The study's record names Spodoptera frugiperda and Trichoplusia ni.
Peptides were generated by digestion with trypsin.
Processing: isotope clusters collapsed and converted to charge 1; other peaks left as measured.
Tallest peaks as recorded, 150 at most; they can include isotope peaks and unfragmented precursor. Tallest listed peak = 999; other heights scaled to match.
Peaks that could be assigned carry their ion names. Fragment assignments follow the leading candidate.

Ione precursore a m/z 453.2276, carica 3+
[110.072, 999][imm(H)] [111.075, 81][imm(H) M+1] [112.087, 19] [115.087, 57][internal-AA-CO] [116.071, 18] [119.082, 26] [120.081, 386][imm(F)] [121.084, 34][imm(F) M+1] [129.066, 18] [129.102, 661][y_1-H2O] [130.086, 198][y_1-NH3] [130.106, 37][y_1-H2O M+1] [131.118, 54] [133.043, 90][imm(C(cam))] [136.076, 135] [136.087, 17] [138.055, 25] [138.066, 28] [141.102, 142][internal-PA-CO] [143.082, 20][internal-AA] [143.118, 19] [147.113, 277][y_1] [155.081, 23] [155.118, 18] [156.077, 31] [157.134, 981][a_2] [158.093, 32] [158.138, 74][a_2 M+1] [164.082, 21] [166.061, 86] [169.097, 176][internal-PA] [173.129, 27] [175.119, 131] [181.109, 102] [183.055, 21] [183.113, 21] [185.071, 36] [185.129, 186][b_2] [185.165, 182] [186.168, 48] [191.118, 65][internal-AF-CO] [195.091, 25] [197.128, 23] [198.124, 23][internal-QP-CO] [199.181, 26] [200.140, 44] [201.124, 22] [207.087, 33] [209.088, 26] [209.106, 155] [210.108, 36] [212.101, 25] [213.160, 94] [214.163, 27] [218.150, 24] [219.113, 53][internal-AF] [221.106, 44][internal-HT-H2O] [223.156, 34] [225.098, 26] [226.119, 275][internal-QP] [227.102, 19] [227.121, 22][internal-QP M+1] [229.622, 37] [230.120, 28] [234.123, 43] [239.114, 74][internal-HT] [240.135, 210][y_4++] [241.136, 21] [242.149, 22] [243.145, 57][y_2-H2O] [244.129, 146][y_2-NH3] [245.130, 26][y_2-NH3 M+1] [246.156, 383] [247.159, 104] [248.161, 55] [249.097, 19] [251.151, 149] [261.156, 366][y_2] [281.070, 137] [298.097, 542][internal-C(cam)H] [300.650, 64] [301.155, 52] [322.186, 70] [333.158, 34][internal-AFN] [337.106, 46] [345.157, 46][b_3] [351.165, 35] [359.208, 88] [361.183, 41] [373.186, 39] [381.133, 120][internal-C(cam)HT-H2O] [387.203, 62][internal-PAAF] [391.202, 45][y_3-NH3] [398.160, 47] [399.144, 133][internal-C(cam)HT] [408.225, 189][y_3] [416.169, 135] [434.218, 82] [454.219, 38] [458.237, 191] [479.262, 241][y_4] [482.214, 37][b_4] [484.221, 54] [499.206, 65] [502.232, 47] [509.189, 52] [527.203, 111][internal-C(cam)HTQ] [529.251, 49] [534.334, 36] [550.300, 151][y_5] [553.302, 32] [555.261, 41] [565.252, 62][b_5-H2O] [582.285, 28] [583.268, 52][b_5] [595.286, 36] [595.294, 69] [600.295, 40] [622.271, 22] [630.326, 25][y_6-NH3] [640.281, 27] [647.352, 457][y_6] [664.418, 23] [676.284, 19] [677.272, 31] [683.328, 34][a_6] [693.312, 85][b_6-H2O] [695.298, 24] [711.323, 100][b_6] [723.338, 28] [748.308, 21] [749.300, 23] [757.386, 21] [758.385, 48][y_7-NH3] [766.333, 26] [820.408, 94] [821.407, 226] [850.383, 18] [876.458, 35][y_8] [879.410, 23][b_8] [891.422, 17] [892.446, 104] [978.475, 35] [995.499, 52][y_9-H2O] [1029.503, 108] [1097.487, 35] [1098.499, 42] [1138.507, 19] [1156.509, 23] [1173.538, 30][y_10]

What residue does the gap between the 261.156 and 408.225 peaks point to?
Observed 147.069, residue mass 147.068, matched to phenylalanine (F).

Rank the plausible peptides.
ALC(cam)HTQPAAFNK
Confidence: very high

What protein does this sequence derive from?
Protein mini spindles isoform X1 (LOC118270971, A0A9R0DS53, Spodoptera frugiperda), residues 425 to 436 (other genes whose proteins hold it: 2).